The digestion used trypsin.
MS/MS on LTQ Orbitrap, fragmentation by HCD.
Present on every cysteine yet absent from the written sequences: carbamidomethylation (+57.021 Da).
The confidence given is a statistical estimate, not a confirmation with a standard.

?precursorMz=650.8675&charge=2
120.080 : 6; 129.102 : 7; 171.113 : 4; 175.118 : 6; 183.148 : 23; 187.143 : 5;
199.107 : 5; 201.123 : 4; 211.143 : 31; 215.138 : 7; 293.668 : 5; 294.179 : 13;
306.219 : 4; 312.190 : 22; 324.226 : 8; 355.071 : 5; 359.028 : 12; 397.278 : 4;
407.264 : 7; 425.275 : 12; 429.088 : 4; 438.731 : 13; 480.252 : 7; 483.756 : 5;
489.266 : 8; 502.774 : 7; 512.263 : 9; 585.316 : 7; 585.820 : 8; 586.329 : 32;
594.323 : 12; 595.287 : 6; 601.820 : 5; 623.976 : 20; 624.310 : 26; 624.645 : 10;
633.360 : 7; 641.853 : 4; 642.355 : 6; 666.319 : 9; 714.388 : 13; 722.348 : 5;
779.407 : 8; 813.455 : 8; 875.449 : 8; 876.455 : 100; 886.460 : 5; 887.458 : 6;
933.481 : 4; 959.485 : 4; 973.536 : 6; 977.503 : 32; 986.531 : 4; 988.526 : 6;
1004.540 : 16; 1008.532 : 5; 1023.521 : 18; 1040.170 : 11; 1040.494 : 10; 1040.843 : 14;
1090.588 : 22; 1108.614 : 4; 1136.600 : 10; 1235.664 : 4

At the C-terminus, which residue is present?
R, that is, arginine.

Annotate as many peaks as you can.
171.113  internal-TP-CO
175.118  y1
183.148  a2
187.143  internal-LT-CO
199.107  internal-TP
211.143  b2
215.138  internal-LT
294.179  internal-PLT-H2O
306.219  b3-H2O
312.190  internal-PLT
324.226  b3
397.278  a4
407.264  b4-H2O
425.275  b4
438.731  y7++
480.252  y8-H2O++
585.316  y10-H2O++
585.820  y10-H2O++ isotope
594.323  y10++
595.287  y4
642.355  parent-NH3++
666.319  y5
779.407  y6
876.455  y7
959.485  y8-H2O
977.503  y8
1090.588  y9

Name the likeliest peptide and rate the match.
LPLTPLAEQYR, probability 99%

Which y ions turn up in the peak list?
y1, y4, y5, y6, y7, y8, y9 and y10.